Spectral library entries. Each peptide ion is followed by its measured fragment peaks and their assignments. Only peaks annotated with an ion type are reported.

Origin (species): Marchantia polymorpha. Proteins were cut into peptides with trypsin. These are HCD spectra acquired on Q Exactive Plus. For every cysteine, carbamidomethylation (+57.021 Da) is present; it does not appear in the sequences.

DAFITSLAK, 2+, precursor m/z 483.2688
120.081	100	F immonium
129.102	6	y1-H2O
130.086	3	y1-NH3
147.113	7	y1
159.076	53	a2
187.071	27	b2
200.139	3	y2-H2O
218.149	12	y2
233.164	25	internal FI-CO
261.159	7	internal FI
284.159	11	internal ITS-H2O
302.170	7	internal ITS
331.232	7	y3
334.139	13	b3
373.209	5	internal TSLA
381.232	3	y7-H2O++
418.265	11	y4
519.312	57	y5
632.396	43	y6
779.464	27	y7
Estimated confidence: very strong, 99%

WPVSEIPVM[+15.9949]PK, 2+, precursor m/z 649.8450
129.102	25	y1-H2O
147.112	17	y1
159.091	59	W immonium
169.133	37	internal PV-CO
197.128	31	internal PV
244.165	54	y2
256.144	21	a2
284.136	22	b2
344.163	30	internal PVM[+15.9949]
383.207	34	b3
391.200	16	y3
413.202	16	internal PVSE
523.323	29	y5-CH4SO
526.287	16	internal PVSEI
556.803	36	y10++
587.321	100	y5
641.330	21	precursor-NH3++
700.405	25	y6
852.481	29	y8-CH4SO
916.479	71	y8
951.551	19	y9-CH4SO
1015.545	36	y9
1048.602	22	y10-CH4SO
1112.601	34	y10
Estimated confidence: very strong, 99%